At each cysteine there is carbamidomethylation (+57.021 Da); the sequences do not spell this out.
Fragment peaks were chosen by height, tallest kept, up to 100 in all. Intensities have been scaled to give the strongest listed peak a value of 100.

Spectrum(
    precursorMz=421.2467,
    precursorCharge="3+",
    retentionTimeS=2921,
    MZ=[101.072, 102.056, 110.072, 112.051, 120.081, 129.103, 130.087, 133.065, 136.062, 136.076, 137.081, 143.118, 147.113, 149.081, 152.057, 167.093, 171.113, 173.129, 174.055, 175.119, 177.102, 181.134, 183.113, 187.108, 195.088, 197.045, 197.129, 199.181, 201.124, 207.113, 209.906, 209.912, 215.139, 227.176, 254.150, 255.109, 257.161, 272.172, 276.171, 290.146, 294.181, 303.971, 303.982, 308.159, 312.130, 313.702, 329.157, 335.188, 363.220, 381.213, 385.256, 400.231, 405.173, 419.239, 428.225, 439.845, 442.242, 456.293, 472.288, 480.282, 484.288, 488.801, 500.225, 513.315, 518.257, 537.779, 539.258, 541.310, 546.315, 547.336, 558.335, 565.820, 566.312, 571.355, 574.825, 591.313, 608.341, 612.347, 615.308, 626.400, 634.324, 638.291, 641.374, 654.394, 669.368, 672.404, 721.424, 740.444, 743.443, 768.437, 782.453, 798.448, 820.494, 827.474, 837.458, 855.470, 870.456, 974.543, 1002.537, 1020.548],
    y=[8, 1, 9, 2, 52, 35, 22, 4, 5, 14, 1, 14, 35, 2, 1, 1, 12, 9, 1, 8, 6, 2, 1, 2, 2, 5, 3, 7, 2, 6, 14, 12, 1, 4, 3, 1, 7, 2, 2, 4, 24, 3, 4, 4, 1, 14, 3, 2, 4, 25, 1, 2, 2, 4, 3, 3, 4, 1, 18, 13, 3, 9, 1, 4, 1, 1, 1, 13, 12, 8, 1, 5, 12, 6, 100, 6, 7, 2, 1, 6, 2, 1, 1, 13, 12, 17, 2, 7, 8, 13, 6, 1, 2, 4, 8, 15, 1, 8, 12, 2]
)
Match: LGDRVLQVSFK, 0.99
Modified residues: none
Formula: C57H96N16O16
Monoisotopic mass: 1260.7190 Da
Precursor mass error: -0.6 ppm
Explained intensity: 57%
Bonds covered: 10 of 10
Neutral mass: 1260.718 Da
Stretches of unproven order: none
Ions assigned: imm. Q = 101.072; imm. F = 120.081; y1-H2O = 129.103; y1-NH3 = 130.087; a2 = 143.118; y1 = 147.113; b2 = 171.113; internal VS = 187.108; y2-H2O = 276.171; y2 = 294.181; internal GDR = 329.157; y3 = 381.213; internal GDRV = 428.225; b4 = 442.242; y4 = 480.282; internal DRVL = 484.288; y8^2 = 488.801; a5 = 513.315; b5 = 541.310; y9^2 = 546.315; y10-H2O^2 = 565.820; y10-NH3^2 = 566.312; y10^2 = 574.825; y5-NH3 = 591.313; y5 = 608.341; a6 = 626.400; b6 = 654.394; y6 = 721.424; b7 = 782.453; y7 = 820.494

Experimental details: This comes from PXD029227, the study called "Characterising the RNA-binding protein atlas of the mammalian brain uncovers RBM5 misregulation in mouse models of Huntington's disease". Sample origin: Mus musculus. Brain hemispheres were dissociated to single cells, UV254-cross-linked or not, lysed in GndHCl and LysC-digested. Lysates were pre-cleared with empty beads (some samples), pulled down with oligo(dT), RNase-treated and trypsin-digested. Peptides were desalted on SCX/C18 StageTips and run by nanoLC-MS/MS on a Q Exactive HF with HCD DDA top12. Recorded for this sample: material: brain hemisphere dissociated cells; genotype: wild type (R6/2 littermate); treatment: UV cross-linked (254 nm); extract: oligo(dT) pull-down of RNA-bound peptides; method: Q Exactive HF, C18 nanoLC, DDA. Digested with trypsin. Fragmentation was done with HCD.